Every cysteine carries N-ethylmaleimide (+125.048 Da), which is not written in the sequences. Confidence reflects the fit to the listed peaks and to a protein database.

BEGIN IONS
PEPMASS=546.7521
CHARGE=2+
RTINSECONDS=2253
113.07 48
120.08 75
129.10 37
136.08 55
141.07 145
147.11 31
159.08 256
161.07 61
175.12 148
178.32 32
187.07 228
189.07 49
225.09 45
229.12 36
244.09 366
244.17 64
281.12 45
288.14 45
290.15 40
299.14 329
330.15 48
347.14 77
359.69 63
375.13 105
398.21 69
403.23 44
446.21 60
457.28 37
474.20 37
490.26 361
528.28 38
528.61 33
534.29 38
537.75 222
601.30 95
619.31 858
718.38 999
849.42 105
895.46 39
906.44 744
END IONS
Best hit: GEGMVESLDR
Probability correct: 99%
Close rivals: none close
Mods: none; Elemental formula: C43H73N13O18S
Peak labels:
y(6): 718.38
y(5): 619.31
y(8): 906.44
b(3): 244.09
y(4): 490.26
a(2): 159.08
b(2): 187.07
parent-H2O(2+): 537.75
y(1): 175.12
y(7): 849.42
b(4): 375.13
y(5)-H2O: 601.30
a(4): 347.14
y(6)(2+): 359.69
internal-GM-CO: 161.07
a(5): 446.21
internal-GM: 189.07
internal-GMV: 288.14
y(3): 403.23
y(2): 290.15
b(5): 474.20
internal-VE: 229.12

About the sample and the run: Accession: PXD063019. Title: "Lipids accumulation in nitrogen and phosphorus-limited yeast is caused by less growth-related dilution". The study covers Yarrowia lipolytica and Rhodotorula toruloides. Sample details: strain: IFO0880; material: cells; method: label-free data-dependent acquisition, Orbitrap Fusion Lumos. The peptides result from digestion with trypsin. Tandem mass spectra were obtained by HCD.